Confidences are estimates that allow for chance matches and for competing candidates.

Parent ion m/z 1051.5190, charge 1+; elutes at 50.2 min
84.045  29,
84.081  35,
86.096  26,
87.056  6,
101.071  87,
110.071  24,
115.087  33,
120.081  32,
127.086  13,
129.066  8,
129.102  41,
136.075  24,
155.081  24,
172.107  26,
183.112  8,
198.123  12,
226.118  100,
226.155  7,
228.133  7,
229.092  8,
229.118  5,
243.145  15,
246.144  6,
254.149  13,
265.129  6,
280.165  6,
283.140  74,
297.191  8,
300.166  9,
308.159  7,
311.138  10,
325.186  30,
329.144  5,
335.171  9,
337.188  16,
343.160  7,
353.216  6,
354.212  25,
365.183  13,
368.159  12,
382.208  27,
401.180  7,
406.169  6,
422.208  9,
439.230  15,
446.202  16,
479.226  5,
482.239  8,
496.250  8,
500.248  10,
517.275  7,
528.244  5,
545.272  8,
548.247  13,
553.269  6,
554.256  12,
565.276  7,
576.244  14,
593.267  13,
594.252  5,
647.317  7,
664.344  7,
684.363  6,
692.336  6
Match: FYGPQVNNI
Certainty: 0.99
Formula: C49H70N12O14
Monoisotopic mass: 1050.5134 Da
Matched intensity: 43%
Backbone bonds with an ion: 5 of 8
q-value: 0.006
Protein's organism: Homo sapiens
Order not fixed by the main ion series: F1-Y2, P4-Q5, N8-I9
Ion assignments: {"y2": 246.144, "y6": 684.363, "b2": 311.138, "b3": 368.159, "b5": 593.267, "b6": 692.336, "y2-H2O": 228.133, "b5-NH3": 576.244, "a2": 283.140, "a5": 565.276, "a6": 664.344, "int. PQV": 325.186, "int. GPQV": 382.208, "int. PQVN": 439.230, "int. YGPQ": 446.202, "int. PQVNN": 553.269, "immonium Q-NH3": 84.045, "immonium L/I": 86.096, "immonium N": 87.056, "immonium Q": 101.071, "immonium F": 120.081, "immonium Y": 136.075}

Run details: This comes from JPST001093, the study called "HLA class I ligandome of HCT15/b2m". Sample species: Homo sapiens. The peptides were not produced by a protease digestion step. Acquisition was done on Q Exactive.